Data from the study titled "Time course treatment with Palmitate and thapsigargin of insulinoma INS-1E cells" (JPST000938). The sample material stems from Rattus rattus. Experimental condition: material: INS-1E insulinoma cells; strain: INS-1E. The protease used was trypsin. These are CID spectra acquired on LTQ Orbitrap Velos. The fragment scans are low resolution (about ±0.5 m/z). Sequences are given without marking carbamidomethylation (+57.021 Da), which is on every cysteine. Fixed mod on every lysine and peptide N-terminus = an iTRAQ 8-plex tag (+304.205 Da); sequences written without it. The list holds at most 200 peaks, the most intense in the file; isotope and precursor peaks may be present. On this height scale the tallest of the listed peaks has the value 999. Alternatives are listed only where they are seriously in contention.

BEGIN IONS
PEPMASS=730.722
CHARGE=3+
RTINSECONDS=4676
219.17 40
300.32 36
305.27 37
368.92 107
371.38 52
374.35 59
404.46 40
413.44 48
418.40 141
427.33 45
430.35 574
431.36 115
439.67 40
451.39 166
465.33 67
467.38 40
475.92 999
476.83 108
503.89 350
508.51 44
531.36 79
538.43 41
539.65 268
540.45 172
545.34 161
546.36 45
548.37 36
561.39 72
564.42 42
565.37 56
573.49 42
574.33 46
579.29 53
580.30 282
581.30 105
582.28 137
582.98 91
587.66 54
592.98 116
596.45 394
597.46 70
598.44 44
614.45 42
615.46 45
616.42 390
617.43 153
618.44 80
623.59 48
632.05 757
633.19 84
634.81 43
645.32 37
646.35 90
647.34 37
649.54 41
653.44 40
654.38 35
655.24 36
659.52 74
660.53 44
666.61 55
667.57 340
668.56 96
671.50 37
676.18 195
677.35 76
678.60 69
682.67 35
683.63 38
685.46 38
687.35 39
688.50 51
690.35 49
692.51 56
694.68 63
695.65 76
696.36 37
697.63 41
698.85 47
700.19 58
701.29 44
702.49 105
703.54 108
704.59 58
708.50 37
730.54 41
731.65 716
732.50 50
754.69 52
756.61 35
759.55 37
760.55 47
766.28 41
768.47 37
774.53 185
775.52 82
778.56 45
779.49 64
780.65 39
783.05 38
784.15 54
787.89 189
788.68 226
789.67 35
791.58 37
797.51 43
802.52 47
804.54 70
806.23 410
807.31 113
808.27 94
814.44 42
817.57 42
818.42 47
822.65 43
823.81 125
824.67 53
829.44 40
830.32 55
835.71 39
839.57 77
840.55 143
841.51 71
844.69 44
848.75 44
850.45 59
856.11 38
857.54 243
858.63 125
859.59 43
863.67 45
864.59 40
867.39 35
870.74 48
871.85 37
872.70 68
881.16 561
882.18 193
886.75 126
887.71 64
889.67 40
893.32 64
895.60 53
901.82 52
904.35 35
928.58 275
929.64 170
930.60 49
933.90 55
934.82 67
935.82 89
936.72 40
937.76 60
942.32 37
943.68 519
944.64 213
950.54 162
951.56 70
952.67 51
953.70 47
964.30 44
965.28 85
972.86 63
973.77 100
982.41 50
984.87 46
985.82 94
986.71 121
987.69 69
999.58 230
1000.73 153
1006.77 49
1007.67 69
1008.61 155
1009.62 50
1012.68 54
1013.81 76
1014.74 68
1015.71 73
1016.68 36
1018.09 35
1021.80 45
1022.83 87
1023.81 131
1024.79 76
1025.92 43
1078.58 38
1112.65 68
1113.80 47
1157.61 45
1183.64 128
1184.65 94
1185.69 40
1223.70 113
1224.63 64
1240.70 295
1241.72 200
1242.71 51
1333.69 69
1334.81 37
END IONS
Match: CDRVDQLAAQLADLAAR
Match probability: 99%
PTMs: only the fixed ones
Molecular formula: C84[13C]7H156N29[15N]O30S
Monoisotopic mass: 2189.1530 Da
Cleavages seen: 13 of 16
Protein: Vinculin (Vcl, P85972)
Protein positions: 545-561
Precursor neutral mass: 2189.144 Da
Assignments: 430.35 [y4], 545.34 [y5], 616.42 [y6], 857.54 [y8], 928.58 [y9], 999.58 [y10], 1112.65 [y11], 1240.70 [y12], 806.23 [y15++], 465.33 [b1], 580.30 [b2], 368.92 [b3++], 418.40 [b4++], 950.54 [b5], 475.92 [b5++], 1078.58 [b6], 596.45 [b7++], 632.05 [b8++], 1333.69 [b9], 667.57 [b9++], 787.89 [b11++], 823.81 [b12++], 881.16 [b13++], 1008.61 [b16++], 840.55 [y8-NH3], 1223.70 [y12-NH3], 431.36 [y4 isotope], 546.36 [y5 isotope], 581.30 [b2 isotope], 617.43 [y6 isotope], 841.51 [y8-NH3 isotope], 858.63 [y8 isotope], 929.64 [y9 isotope], 951.56 [b5 isotope], 1000.73 [y10 isotope], 1113.80 [y11 isotope], 1224.63 [y12-NH3 isotope], 1241.72 [y12 isotope], 1334.81 [b9 isotope]